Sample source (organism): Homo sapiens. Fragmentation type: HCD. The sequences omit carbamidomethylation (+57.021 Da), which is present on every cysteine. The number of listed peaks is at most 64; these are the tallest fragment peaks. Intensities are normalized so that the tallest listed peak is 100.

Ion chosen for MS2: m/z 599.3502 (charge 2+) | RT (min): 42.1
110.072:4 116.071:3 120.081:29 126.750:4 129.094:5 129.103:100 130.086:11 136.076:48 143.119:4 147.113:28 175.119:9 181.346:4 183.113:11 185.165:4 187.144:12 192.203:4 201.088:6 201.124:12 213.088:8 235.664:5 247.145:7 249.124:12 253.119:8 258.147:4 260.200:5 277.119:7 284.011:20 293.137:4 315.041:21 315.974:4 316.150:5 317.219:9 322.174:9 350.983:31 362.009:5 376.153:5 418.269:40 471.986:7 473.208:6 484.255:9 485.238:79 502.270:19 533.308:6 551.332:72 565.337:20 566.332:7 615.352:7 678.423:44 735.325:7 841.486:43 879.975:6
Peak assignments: 147.113 is y1+ | 260.200 is y2+ | 317.219 is y3+ | 418.269 is y4+ | 565.337 is y5+ | 678.423 is y6+ | 841.486 is y7+ | 129.103 is y1-H2O+ | 130.086 is y1-NH3+ | 502.270 is b4-H2O+ | 615.352 is b5-H2O+ | 201.124 is a2+ | 120.081 is immonium F | 136.076 is immonium Y
Ranked matches: {"EVKYLFTGLK": 0.99}
Mods: none; Elemental formula: C58H92N12O15; Theoretical neutral mass: 1196.6805 Da; Protein match: Ubiquitin carboxyl-terminal hydrolase 14 (USP14, P54578); Protein's organism: Homo sapiens; Order not fixed by the main ion series: E1-K3